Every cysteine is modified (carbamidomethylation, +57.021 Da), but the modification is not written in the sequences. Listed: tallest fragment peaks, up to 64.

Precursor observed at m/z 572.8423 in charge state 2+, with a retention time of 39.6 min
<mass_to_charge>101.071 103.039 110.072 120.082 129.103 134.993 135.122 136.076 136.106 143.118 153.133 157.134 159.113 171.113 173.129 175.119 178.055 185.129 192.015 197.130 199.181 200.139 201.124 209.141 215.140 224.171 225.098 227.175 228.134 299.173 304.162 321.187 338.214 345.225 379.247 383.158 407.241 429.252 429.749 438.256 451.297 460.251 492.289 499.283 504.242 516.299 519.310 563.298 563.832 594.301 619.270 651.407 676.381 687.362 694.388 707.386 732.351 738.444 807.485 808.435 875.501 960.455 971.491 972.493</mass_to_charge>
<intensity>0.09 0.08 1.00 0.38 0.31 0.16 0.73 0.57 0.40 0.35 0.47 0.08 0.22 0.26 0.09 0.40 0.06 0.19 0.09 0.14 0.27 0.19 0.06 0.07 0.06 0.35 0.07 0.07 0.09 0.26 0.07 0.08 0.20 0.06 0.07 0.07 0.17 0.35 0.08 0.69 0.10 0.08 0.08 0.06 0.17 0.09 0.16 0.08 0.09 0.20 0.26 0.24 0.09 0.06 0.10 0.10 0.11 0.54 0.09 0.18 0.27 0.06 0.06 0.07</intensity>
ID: LGVHSSILNAK(+6)
Confidence: 99%
Close rivals: -
Modified residues: a heavy SILAC label on K11 | Formula: C44[13C]6H87N15O15 | Calculated monoisotopic mass: 1143.6707 Da | Matched intensity: 63% | Organism: Mus musculus | Measured neutral mass: 1143.670 Da
Marked peaks: {"110.07": "imm(H)", "135.12": "y1-H2O", "136.11": "y1-NH3", "143.12": "a2", "153.13": "y1", "171.11": "b2", "173.13": "int. SI-CO", "199.18": "int. IL-CO", "200.14": "int. LN-CO", "201.12": "int. SI", "224.17": "y2", "225.10": "int. HS", "227.18": "int. IL", "228.13": "int. LN", "299.17": "int. LNA", "321.19": "y3-NH3", "338.21": "y3", "379.25": "a4", "407.24": "b4", "429.25": "y8-H2O 2+", "429.75": "y8-NH3 2+", "438.26": "y8 2+", "451.30": "y4", "516.30": "y10 2+", "563.30": "b6-H2O", "563.83": "p-H2O 2+", "651.41": "y6", "676.38": "b7-H2O", "694.39": "b7", "738.44": "y7", "807.49": "b8", "875.50": "y8"}

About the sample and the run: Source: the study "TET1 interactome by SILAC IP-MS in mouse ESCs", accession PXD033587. The sample was prepared from Mus musculus. The sample: material: embryonic stem cells; silac mix: Tet1 FLAG IP (light) vs empty vector IP (heavy). The proteins had been digested by trypsin. Spectra from LTQ Orbitrap Velos, fragmentation method HCD.